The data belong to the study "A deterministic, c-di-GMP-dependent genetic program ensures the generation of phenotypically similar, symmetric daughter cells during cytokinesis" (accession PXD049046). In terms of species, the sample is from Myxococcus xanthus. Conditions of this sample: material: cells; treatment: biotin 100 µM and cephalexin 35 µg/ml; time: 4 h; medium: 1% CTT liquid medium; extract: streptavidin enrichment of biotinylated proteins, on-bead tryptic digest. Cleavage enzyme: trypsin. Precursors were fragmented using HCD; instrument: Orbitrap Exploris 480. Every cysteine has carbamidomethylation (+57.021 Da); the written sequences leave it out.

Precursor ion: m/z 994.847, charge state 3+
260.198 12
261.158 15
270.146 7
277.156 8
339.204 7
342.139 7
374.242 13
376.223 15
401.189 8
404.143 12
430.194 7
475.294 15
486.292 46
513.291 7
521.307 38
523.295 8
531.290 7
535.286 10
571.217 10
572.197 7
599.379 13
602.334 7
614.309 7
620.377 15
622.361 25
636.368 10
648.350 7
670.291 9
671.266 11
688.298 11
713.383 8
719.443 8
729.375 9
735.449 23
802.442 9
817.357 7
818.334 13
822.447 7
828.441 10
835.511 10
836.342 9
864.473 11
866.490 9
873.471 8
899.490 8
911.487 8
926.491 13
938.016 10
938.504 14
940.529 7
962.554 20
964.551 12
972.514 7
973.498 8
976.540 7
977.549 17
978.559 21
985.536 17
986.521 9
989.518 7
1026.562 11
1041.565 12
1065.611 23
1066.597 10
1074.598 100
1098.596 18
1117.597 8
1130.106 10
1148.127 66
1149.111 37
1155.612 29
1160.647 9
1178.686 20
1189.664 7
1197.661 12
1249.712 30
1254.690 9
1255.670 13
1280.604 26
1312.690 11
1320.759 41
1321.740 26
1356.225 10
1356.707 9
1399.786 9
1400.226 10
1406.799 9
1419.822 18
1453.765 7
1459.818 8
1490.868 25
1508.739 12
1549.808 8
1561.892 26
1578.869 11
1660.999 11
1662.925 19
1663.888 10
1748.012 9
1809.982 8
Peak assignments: 260.20 y2+ | 486.29 y4+ | 599.38 y5+ | 835.51 y7+ | 964.55 y8+ | 1065.61 y9+ | 1178.69 y10+ | 1249.71 y11+ | 1320.76 y12+ | 1419.82 y13+ | 1490.87 y14+ | 1561.89 y15+ | 1661.00 y16+ | 1748.01 y17+ | 1074.60 y21++ | 1148.13 y22++ | 1197.66 y23++ | 688.30 b7+ | 342.14 b4-H2O+ | 571.22 b6-H2O+ | 572.20 b6-NH3+ | 670.29 b7-H2O+ | 671.27 b7-NH3+ | 817.36 b8-H2O+ | 818.33 b8-NH3+ | 270.15 internal-PTA | 401.19 internal-PTAM | 404.14 internal-SSND
Peptide call: GQSSNDVFPTAMSVAAVAAITEHVLPELK, confident
Formula: C131H212N34O43S
Intensity explained: 40%
Bond coverage: 17 of 28
Protein match: Fumarate hydratase class II (fumC, P95331)
Protein's organism: Myxococcus xanthus